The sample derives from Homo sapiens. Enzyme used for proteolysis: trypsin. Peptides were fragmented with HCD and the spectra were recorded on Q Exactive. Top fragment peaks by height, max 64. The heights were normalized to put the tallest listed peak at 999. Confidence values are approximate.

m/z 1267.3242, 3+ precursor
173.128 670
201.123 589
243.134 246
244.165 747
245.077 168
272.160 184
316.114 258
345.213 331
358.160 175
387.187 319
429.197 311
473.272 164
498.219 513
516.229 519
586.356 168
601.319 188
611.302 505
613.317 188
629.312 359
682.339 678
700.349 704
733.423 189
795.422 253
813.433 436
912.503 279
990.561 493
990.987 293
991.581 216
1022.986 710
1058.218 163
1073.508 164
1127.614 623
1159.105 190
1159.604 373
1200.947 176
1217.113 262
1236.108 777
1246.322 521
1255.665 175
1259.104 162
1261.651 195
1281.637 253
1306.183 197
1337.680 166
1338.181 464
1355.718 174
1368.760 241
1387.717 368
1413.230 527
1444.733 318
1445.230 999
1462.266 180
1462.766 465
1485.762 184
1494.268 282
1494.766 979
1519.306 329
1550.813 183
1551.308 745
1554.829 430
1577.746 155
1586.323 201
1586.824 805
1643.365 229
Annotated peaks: 173.128 [a2], 201.123 [b2], 243.134 [int. EL], 244.165 [y2], 245.077 [int. DE], 272.160 [b3], 316.114 [int. ADE], 345.213 [y3], 358.160 [int. DEL], 387.187 [b4], 429.197 [int. LADE], 473.272 [y4], 498.219 [b5-H2O], 516.229 [b5], 586.356 [y5], 601.319 [a6], 611.302 [b6-H2O], 629.312 [b6], 682.339 [b7-H2O], 700.349 [b7], 733.423 [y6], 795.422 [b8-H2O], 813.433 [b8], 912.503 [b9], 990.561 [y9], 1127.614 [y10], 1261.651 [precursor-NH3³⁺], 1337.680 [y23²⁺], 1338.181 [y23²⁺ iso1], 1368.760 [y12], 1444.733 [y25²⁺], 1445.230 [y25²⁺ iso1], 1462.266 [y26-CH4SO²⁺], 1462.766 [y26-CH4SO²⁺ iso1], 1485.762 [y26-NH3²⁺], 1494.268 [y26²⁺], 1494.766 [y26²⁺ iso1], 1550.813 [y27²⁺], 1586.323 [y28²⁺]
Call: SLADELALVDVLEDKLKGEM(ox)MDLQHGSLFLQTPK
ID confidence: low, 50%
Close rivals: SLADELALVDVLEDKLKGEMM(ox)DLQHGSLFLQTPK (low, 50%)
Too few site-determining ions to place the modification firmly.
Neutral mass: 3798.951 Da